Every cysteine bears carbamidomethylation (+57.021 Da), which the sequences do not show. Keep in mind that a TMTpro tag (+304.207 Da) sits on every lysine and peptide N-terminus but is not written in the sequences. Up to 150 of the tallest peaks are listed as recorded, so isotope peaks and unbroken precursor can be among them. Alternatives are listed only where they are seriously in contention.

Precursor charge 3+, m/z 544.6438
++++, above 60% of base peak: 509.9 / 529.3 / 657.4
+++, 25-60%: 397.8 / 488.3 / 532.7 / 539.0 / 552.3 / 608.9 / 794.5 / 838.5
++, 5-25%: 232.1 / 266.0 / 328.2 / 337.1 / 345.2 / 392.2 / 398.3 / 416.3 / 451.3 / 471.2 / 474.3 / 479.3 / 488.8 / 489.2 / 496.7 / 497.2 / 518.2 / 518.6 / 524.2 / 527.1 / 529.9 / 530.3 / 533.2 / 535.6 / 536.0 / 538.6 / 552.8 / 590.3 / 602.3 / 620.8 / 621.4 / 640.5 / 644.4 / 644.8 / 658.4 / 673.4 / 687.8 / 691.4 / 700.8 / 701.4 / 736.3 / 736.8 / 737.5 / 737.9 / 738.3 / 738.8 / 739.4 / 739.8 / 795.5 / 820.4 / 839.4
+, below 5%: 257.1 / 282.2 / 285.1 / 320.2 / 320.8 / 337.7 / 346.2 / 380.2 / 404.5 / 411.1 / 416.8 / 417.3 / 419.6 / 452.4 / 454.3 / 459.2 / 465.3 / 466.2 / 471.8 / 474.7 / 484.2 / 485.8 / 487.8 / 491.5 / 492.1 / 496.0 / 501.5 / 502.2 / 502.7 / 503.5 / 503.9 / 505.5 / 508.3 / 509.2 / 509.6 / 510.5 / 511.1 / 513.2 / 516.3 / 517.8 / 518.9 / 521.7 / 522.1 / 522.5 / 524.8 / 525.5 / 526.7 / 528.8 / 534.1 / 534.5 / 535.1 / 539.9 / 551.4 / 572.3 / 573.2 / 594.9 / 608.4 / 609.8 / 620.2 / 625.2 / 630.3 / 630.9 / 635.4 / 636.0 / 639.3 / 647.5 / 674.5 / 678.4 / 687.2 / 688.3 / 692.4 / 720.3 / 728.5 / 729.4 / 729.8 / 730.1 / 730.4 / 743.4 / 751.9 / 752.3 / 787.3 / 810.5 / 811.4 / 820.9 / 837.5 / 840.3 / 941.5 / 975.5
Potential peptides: {"SPTTFHQLALGR": "99%"}
Mods: only the fixed ones
Chemical formula: C67[13C]7H119N19[15N]2O20
Theoretical neutral mass: 1630.9116 Da
Matched intensity: 45%
Cleavages seen: 9 of 11
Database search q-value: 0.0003
Organism: Streptomyces formicae
Stretches of unproven order: P2-T3, G11-R12
Explained peaks: 232.1 (y2+) | 345.2 (y3+) | 392.2 (b1+) | 397.8 (y7++) | 416.3 (y4+) | 471.2 (y8++ or b2-H2O+) | 488.3 (b6++) | 529.3 (y5+) | 539.0 (precursor-H2O+++) | 552.3 (b7++) | 590.3 (b3+) | 608.9 (b8++) | 620.8 (y11++) | 644.4 (b9++) | 657.4 (y6+) | 658.4 (y6+ 13C) | 673.4 (b4-H2O+) | 674.5 (b4-H2O+ 13C) | 691.4 (b4+) | 692.4 (b4+ 13C) | 794.5 (y7+) | 795.5 (y7+ 13C) | 838.5 (b5+) | 839.4 (b5+ 13C) | 941.5 (y8+) | 975.5 (b6+)

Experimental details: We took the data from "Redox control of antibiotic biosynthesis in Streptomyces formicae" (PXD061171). Sample: Streptomyces formicae. Recorded for this sample: material: whole-cell biomass; medium: SFM agar; time: 5 days growth. The digesting enzyme was trypsin. Tandem mass spectra were obtained on Orbitrap Eclipse by means of CID fragmentation. Fragments were measured at unit resolution, so match them within 0.5 m/z.